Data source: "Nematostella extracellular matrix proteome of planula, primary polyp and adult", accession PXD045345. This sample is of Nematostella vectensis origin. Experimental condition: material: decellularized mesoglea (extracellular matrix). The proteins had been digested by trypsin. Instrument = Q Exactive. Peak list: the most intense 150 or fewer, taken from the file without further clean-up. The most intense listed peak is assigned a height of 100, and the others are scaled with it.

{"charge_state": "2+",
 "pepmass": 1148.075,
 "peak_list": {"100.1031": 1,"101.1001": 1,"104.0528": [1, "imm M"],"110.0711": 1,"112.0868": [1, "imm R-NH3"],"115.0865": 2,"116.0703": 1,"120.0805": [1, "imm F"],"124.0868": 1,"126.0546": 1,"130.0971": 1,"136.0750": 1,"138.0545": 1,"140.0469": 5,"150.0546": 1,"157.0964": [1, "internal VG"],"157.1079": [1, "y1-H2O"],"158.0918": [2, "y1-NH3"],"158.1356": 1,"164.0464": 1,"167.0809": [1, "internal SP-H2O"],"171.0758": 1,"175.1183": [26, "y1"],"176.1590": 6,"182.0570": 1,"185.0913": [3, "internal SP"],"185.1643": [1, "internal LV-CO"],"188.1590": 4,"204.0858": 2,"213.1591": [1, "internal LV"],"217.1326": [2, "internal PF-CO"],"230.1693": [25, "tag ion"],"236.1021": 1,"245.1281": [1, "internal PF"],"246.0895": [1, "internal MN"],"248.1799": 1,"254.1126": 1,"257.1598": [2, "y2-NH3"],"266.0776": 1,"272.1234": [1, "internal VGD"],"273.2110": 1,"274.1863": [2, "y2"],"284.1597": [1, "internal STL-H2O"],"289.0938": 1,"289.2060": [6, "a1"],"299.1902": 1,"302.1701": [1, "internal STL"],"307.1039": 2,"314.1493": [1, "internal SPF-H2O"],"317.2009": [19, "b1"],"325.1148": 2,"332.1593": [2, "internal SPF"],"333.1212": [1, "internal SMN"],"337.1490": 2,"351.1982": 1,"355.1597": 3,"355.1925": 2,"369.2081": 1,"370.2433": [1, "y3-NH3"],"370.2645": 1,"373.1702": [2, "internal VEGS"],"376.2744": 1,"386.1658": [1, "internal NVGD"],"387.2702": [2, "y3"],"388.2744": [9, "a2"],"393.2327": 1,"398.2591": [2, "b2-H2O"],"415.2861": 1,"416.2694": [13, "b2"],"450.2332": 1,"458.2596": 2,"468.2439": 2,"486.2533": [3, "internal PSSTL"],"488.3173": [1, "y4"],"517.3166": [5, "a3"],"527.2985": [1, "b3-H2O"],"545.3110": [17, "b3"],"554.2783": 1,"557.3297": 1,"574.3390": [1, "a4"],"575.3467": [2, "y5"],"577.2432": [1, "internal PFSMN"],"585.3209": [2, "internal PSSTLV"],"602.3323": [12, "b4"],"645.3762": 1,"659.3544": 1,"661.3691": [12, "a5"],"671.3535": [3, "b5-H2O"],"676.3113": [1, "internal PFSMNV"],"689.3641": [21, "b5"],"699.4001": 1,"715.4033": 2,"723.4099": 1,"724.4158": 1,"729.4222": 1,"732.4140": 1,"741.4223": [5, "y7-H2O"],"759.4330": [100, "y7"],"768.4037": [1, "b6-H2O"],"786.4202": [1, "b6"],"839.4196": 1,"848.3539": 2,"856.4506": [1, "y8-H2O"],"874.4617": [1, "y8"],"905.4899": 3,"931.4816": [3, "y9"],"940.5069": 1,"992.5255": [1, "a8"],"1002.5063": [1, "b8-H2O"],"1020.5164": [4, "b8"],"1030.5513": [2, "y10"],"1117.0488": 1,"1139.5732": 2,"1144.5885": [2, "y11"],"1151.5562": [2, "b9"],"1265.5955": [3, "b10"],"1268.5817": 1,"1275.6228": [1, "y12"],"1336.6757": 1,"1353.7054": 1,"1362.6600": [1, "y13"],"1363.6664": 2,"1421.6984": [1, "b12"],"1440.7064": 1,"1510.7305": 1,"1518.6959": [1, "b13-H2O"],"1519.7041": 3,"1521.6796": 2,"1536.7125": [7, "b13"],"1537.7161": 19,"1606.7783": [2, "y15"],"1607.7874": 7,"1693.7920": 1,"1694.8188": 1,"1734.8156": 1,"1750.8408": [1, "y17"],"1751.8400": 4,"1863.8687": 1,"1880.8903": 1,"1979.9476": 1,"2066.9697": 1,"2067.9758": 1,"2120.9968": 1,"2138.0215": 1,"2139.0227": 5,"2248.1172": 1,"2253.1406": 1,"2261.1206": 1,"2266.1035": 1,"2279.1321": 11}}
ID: [TMT6plex]-SVEGSPFSMNVGDPSSTLVR (confidence 0.99)
Mods: a TMT 6/10/11-plex tag on the N-terminus | Molecular formula: C95[13C]4H160N25[15N]O34S | Calculated mass: 2294.1416 Da | Organism: Nematostella vectensis | Order not shown by the fragments: P14-S15